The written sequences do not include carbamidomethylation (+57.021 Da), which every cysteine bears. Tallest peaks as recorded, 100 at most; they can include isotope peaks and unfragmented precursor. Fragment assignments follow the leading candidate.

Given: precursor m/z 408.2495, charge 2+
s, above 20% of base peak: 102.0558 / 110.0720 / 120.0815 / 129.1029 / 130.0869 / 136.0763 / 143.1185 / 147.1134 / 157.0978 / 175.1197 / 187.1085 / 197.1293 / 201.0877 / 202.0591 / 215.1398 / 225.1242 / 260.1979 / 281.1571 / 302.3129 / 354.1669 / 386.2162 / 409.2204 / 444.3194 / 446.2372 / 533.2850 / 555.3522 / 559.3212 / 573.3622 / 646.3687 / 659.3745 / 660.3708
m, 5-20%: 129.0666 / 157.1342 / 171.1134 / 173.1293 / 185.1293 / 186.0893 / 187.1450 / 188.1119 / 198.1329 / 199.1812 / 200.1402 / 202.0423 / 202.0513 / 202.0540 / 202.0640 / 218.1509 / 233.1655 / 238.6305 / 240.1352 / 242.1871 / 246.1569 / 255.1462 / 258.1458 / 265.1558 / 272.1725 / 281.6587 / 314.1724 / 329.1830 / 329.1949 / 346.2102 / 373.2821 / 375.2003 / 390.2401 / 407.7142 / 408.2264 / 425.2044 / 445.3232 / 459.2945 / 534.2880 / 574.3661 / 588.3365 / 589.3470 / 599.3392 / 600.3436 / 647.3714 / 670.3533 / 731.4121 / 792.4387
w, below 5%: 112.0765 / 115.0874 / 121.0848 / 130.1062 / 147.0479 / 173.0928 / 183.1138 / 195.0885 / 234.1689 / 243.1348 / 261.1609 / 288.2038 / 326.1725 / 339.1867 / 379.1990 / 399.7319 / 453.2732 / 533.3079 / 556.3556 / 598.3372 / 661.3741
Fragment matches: 147.1134 is y1 +K; 260.1979 is y2 +L; 373.2821 is y3 +L; 444.3194 is y4 +A; 573.3622 is y5 +E; 243.1348 is b2 +EL; 129.1029 is y1-18; 130.0869 is y1-17; 242.1871 is y2-18; 555.3522 is y5-18; 225.1242 is b2-18; 354.1669 is b3-18; 425.2044 is b4-18; 102.0558 is a1; 215.1398 is a2; 399.7319 is precursor-17^2+; 314.1724 is int LEA; 130.1062 is y1-18 isotope; 445.3232 is y4 isotope; 556.3556 is y5-18 isotope; 574.3661 is y5 isotope
Interpretation: ELEALLK
How sure: probable
Mods: none
Calculated mass: 814.4800 Da

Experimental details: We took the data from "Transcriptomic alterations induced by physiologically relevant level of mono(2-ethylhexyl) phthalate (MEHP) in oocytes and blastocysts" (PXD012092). The specimen is from Bos taurus. The proteins had been digested by trypsin. Instrument = Q Exactive.